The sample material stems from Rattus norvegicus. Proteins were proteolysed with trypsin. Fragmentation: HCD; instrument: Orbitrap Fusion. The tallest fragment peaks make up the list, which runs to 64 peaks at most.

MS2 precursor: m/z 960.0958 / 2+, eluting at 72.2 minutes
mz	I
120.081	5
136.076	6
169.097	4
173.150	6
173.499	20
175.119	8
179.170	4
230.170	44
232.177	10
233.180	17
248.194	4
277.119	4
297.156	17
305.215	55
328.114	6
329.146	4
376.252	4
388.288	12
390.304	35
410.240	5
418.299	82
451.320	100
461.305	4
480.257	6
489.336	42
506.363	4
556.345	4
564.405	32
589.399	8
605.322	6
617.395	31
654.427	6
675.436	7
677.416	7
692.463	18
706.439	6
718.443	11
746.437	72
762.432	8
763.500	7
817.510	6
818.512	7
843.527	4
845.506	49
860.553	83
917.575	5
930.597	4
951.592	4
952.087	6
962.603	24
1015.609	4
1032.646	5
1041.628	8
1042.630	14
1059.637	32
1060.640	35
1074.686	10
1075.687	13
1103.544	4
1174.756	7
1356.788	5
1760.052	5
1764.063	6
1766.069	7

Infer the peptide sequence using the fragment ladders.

The precursor ion at m/z 960.0958 carries charge 2+, so its neutral mass is 1918.177 Da.

For the y series, read from the C-terminus and start from water plus a proton (19.018):
y1 451.320: +432.302 = K(+304.21)
y2 564.405: +113.085 = L/I
y3 692.463: +128.058 = Q
y4 763.500: +71.037 = A
y5 860.553: +97.053 = P
y7 1074.686: +214.133 = a gap (could be L/I + T, in either order)
Subtracting the last y ion from MH+: 844.50 = an unassigned stretch

Starting from a proton (1.007), the b series reads from the N-terminus:
b1 418.299: +417.292 = L/I with the terminal +304.21
b2 489.336: +71.037 = A
b3 617.395: +128.059 = Q
b4 746.437: +129.042 = E
b5 845.506: +99.069 = V
b7 1059.637: +214.131 = a gap (could be L/I + T, in either order)

That gives (tmtpro)-LAQEV<gap 214.131>PAQLK(tmtpro); these steps do not settle the rest. Read L as L or I.

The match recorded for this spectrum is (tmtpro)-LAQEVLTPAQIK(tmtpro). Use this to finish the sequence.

214.131: LT, 214.132 by calculation
The peptide's calculated mass is 1918.175 Da.

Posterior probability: 0.99
Annotation: y1 = 451.320; y2 = 564.405; y3 = 692.463; y4 = 763.500; y5 = 860.553; y7 = 1074.686; b1 = 418.299; b2 = 489.336; b3 = 617.395; b4 = 746.437; b5 = 845.506; b7 = 1059.637; y3-17 = 675.436; y5-17 = 843.527; b7-18 = 1041.628; a1 = 390.304; a3 = 589.399; a4 = 718.443; a5 = 817.510; int. PA = 169.097; int. PAQ = 297.156; int. AQE = 329.146; int. PAQI = 410.240; intact tag = 305.215; b7 isotope = 1060.640; y7 isotope = 1075.687